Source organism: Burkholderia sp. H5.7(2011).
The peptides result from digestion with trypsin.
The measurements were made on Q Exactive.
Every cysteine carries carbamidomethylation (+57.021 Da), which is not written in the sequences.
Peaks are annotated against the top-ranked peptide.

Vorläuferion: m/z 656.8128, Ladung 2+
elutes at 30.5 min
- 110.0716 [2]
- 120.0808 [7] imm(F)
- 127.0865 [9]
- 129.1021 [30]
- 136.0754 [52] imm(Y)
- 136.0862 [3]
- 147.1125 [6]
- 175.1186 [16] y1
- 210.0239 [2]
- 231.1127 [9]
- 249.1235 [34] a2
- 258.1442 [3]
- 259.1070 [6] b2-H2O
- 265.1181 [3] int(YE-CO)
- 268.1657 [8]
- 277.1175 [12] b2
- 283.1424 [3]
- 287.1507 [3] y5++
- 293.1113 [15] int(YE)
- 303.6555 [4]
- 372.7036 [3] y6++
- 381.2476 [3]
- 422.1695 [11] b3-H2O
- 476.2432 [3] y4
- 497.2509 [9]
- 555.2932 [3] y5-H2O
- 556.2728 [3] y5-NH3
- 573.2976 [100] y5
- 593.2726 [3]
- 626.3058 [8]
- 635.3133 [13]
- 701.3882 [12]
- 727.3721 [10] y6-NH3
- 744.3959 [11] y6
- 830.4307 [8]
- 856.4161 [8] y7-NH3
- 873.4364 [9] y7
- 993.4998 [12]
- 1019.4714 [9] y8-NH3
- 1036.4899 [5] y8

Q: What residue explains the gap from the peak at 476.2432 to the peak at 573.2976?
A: Observed 97.0544, residue mass 97.0528, matched to proline (P).

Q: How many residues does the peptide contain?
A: 10 residues.

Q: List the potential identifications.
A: EFYEK[+43.0058]PTAER
Chance of being right: 0.90

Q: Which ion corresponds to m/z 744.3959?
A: The peak at m/z 744.3959 is y6: the last 6 residues (KPTAER), charge 1+.

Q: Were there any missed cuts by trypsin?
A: Zero missed sites.